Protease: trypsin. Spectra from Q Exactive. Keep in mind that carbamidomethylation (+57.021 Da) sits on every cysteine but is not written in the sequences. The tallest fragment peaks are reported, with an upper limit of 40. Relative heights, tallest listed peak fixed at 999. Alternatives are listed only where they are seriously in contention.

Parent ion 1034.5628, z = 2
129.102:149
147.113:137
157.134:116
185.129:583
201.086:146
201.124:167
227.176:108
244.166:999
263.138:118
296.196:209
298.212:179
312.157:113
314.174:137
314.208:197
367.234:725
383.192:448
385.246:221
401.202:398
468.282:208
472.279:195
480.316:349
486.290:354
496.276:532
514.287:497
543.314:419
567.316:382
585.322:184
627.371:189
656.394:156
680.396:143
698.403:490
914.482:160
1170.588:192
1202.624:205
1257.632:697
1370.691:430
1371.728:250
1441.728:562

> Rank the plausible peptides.
LAESLLALSQQEELADLPK
How sure: almost certain, 99%

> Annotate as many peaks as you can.
y1 at 147.11, y2 at 244.17, y4 at 472.28, y5 at 543.31, y6 at 656.39, y8 at 914.48, y10 at 1170.59, y11 at 1257.63, y13 at 1441.73, b2 at 185.13, b3 at 314.17, b4 at 401.20, b5 at 514.29, b6 at 627.37, b7 at 698.40, y1-H2O at 129.10, b4-H2O at 383.19, b5-H2O at 496.28, b7-H2O at 680.40, a2 at 157.13, a5 at 486.29, int. AE at 201.09, int. SL at 201.12, int. LL at 227.18, int. SLL-H2O at 296.20, int. LLA at 298.21, int. SLL at 314.21, int. SLLA at 385.25

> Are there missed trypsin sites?
None were missed.